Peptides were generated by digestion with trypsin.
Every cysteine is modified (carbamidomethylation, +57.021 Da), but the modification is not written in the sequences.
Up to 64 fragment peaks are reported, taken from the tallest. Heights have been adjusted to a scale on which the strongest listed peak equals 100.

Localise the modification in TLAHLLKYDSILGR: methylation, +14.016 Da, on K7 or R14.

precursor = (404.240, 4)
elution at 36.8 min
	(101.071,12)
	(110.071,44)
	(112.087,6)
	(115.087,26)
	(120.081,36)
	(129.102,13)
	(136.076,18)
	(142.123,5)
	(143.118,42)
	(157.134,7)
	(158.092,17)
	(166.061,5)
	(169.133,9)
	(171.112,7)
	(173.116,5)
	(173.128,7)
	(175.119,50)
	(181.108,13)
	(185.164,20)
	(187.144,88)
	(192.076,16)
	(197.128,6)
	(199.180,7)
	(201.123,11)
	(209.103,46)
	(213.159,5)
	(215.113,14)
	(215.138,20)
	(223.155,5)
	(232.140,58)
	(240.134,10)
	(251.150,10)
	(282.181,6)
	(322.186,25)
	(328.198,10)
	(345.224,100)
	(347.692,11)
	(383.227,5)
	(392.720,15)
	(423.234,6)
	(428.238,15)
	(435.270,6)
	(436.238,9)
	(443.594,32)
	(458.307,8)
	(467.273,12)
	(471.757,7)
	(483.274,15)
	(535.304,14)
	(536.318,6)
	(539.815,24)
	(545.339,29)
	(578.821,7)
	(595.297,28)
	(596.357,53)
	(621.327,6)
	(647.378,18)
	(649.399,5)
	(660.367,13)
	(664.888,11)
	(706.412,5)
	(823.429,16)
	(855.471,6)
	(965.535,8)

The site is K7, and the peptide is written TLAHLLK[+14.0157]YDSILGR. On the basis of y1 at 175.119, y2 at 232.140 and y3 at 345.224, the site that fits is K7, not R14.

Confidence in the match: 0.90
Annotated peaks: 175.119 -> y1 | 232.140 -> y2 | 345.224 -> y3 | 173.116 -> y3^2 | 458.307 -> y4 | 545.339 -> y5 | 660.367 -> y6 | 823.429 -> y7 | 965.535 -> y8 | 483.274 -> y8^2 | 539.815 -> y9^2 | 596.357 -> y10^2 | 664.888 -> y11^2 | 443.594 -> y11^3 | 467.273 -> y12^3 | 215.138 -> b2 | 423.234 -> b4 | 536.318 -> b5 | 649.399 -> b6 | 535.304 -> b9^2 | 578.821 -> b10^2 | 158.092 -> y1-NH3 | 215.113 -> y2-NH3 | 328.198 -> y3-NH3 | 197.128 -> b2-H2O | 187.144 -> a2 | 143.118 -> int(LG-CO) | 171.112 -> int(LG) | 173.128 -> int(SI-CO) | 181.108 -> int(AH-CO) | 201.123 -> int(SI) | 209.103 -> int(AH) | 223.155 -> int(HL-CO) | 251.150 -> int(HL) | 322.186 -> int(LAH) | 435.270 -> int(LAHL) | 110.071 -> imm H | 112.087 -> imm R-NH3 | 136.076 -> imm Y